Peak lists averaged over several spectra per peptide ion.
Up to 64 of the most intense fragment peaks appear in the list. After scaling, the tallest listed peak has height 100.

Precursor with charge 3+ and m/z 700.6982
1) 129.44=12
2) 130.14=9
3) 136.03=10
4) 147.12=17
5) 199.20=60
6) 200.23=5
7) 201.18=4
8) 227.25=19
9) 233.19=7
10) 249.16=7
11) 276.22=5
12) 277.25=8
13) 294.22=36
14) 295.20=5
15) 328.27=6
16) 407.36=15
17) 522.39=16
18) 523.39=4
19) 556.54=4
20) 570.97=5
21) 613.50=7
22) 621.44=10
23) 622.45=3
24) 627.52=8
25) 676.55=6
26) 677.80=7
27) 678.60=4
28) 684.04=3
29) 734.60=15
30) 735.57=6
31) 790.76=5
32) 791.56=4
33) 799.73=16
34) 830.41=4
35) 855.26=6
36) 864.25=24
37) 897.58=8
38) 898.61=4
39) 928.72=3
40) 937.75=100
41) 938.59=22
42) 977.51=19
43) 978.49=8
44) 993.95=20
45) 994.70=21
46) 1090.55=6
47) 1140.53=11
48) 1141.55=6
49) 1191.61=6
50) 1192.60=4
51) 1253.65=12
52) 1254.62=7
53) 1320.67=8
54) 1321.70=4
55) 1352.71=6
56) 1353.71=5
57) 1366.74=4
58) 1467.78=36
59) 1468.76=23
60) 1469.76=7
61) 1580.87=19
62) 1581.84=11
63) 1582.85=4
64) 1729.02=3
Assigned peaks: y1 +K at 147.12 | y2 +F at 294.22 | y3 +I at 407.36 | y4 +D at 522.39 | y5 +V at 621.44 | y6 +L at 734.60 | y7 +Y at 897.58 | y10^2 +RWD at 677.80 | y12^2 +QD at 799.73 | y13^2 +E at 864.25 | y14^2 +F at 937.75 | y15^2 +L at 993.95 | b2 +IL at 227.25 | b10 at 1366.74 | b10^2 at 684.04 | b15^2 at 977.51 | y1-NH3 at 130.14 | y2-H2O at 276.22 | y2-NH3 at 277.25 | y12-NH3 at 1580.87 | y14-H2O^2 at 928.72 | b5-H2O at 613.50 | a2 at 199.20 | imm. Y at 136.03 | y4 isotope at 523.39 | y5 isotope at 622.45 | y7 isotope at 898.61 | y12-NH3 isotope at 1581.84
Call: ILFEQDRWDYLVDIFK
ID confidence: very high, 99%
Elemental formula: C101H146N22O27
Calculated monoisotopic mass: 2099.0728 Da
Share of listed intensity explained: 62%
Bond coverage: 12 of 15
Order not fixed by the main ion series: Q5-D6, R7-D9

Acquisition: Sample species: Zea mays. Ion dissociation was performed by HCD. The fragment scans are low resolution (about ±0.5 m/z).